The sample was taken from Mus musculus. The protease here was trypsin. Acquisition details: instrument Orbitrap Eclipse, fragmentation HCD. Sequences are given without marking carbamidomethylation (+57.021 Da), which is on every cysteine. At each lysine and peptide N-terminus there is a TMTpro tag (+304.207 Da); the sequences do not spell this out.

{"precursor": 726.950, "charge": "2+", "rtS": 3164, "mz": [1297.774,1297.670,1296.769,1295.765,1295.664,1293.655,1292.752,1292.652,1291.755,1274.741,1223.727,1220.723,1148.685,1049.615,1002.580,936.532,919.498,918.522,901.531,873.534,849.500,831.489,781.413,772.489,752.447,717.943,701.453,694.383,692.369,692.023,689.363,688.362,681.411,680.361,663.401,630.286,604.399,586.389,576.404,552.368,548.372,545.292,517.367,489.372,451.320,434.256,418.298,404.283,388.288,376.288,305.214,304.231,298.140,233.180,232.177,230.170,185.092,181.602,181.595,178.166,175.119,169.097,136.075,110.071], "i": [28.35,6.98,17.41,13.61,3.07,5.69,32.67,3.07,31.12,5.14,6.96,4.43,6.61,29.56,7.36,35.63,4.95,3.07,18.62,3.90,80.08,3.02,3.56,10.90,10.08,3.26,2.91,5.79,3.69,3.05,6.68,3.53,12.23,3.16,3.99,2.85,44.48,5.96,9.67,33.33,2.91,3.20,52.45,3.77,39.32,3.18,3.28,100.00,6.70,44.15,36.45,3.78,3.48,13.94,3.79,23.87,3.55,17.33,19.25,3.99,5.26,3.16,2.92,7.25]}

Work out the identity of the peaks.
451.320	y1
552.368	y2
681.411	y3
752.447	y4
849.500	y5
936.532	y6
1049.615	y7
404.283	b1
517.367	b2
604.399	b3
701.453	b4
772.489	b5
901.531	b6
1002.580	b7
663.401	y3-18
831.489	y5-18
918.522	y6-18
919.498	y6-17
586.389	b3-18
376.288	a1
489.372	a2
576.404	a3
873.534	a6
717.943	precursor-18^2
169.097	int(PA)
185.092	int(SP)
298.140	int(PAE)
305.214	intact tag

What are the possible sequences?
* VLSPAETK (prob. 0.99)

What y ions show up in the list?
y1, y2, y3, y4, y5, y6 and y7.

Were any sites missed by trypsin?
There are none.